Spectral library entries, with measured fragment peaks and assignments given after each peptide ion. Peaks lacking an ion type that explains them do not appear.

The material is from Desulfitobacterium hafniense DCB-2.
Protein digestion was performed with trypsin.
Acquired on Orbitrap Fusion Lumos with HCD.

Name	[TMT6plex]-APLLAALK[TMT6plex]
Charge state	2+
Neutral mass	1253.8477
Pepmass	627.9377
Product m/z,INTENSITY,label
230.173,1000,intact tag
301.211,699,b1
273.216,510,a1
954.667,379,y7
376.281,346,y1
631.443,290,y4
560.405,268,y3
489.367,237,y2
511.351,195,b3
211.147,190,internal-PL
183.152,177,internal-PL-28
624.437,171,b4
744.528,162,y5
695.475,156,b5
324.232,121,internal-PLL
766.513,120,b6
395.271,96,internal-PLLA
466.309,94,internal-PLLAA
483.356,93,a3
398.266,80,b2
596.441,59,a4
857.613,46,y6
879.598,45,b7
256.169,25,internal-LAA
579.394,20,internal-PLLAAL
185.131,16,internal-LA
667.480,16,a5
477.838,15,y7^2+
738.517,14,a6
157.135,10,internal-LA-28
Estimated probability: 99%

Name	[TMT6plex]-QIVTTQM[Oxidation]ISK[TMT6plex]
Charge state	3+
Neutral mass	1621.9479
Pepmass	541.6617
Product m/z,INTENSITY,label
463.313,1000,y2
471.318,729,b2
570.387,526,b3
358.233,469,b1
576.398,409,y3
230.173,388,intact tag
376.280,330,y1
671.436,290,b4
653.426,199,b4-18
659.435,192,y4-64
754.473,150,b5-18
900.544,104,b6
443.323,101,a2
772.484,96,b5
330.237,79,a1
230.116,59,internal-TQ
723.434,55,y4
101.072,51,immonium Q
185.094,44,internal-TT-18
212.105,44,internal-TQ-18
882.533,39,b6-18
872.548,29,a6
445.302,27,y2-18
203.105,27,internal-TT
558.387,26,y3-18
Estimated probability: 99%

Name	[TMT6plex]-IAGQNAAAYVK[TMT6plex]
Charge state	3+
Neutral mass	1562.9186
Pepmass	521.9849
Product m/z,INTENSITY,label
599.379,1000,b4
376.281,940,y1
475.350,798,y2
713.423,677,b5
638.416,484,y3
414.297,471,b2
136.077,462,immonium Y
471.319,384,b3
709.454,370,y4
230.173,367,intact tag
343.259,230,b1
784.462,194,b6
780.492,149,y5
855.500,146,b7
571.384,134,a4
207.115,113,internal-AY-28
926.537,99,b8
315.264,81,a1
685.428,80,a5
186.090,63,internal-GQ
756.467,60,a6
158.094,55,internal-GQ-28
235.111,39,internal-AY
696.397,37,b5-17
838.473,33,b7-17
827.504,28,a7
386.302,26,a2
115.088,23,internal-AA-28
767.436,22,b6-17
143.083,22,internal-AA
384.221,22,y9^3+
257.128,21,internal-AGQ
Estimated probability: 99%

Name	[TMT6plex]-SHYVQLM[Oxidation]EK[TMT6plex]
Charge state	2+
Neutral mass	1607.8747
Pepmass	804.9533
Product m/z,INTENSITY,label
230.172,1000,intact tag
617.329,794,b3
454.265,728,b2
844.457,625,b5
772.950,578,p-64^2+
716.398,501,b4
317.205,481,b1
589.334,455,a3
426.270,405,a2
588.360,386,y3-64
928.572,366,y6-64
829.503,342,y5-64
376.279,310,y1
701.444,262,y4-64
1091.635,233,y7-64
688.403,213,a4
505.322,188,y2
957.543,184,b6
301.132,175,internal-HY
110.072,167,immonium H
273.137,163,internal-HY-28
816.463,159,a5
1040.579,148,b7-64
289.210,146,a1
436.255,114,b2-18
929.548,102,a6
1228.694,92,y8-64
1169.620,67,b8-64
487.313,65,y2-18
528.261,63,internal-HYVQ
400.202,52,internal-HYV
652.360,48,y3
136.077,44,immonium Y
698.387,44,b4-18
Estimated probability: 99%

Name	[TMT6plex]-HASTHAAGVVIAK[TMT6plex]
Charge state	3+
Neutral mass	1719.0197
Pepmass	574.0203
Product m/z,INTENSITY,label
110.072,1000,immonium H
447.318,951,y2
382.210,890,b5^2+
560.403,803,y3
626.352,775,b4
481.759,750,b8^2+
417.729,645,b6^2+
659.472,609,y4
230.172,498,intact tag
376.280,482,y1
608.341,451,b4-18
525.304,351,b3
453.248,348,b7^2+
373.205,296,b5-18^2+
815.563,224,y6
438.271,200,b2
886.600,175,y7
367.233,170,b1
598.357,131,a4
531.293,99,b9^2+
763.412,97,b5
758.541,77,y5
957.638,73,y8
507.293,63,b3-18
209.105,62,internal-HA
228.136,61,internal-AGV
327.206,56,internal-AGVV
472.754,52,b8-18^2+
735.417,51,a5
408.724,51,b6-18^2+
200.105,50,internal-AAG
299.174,44,internal-AAGV
962.509,44,b8
339.238,42,a1
444.242,40,b7-18^2+
304.674,40,b4-18^2+
834.450,39,b6
256.168,37,internal-GVV
181.110,37,internal-HA-28
497.309,32,a3
337.165,29,internal-HAAG
Estimated probability: 99%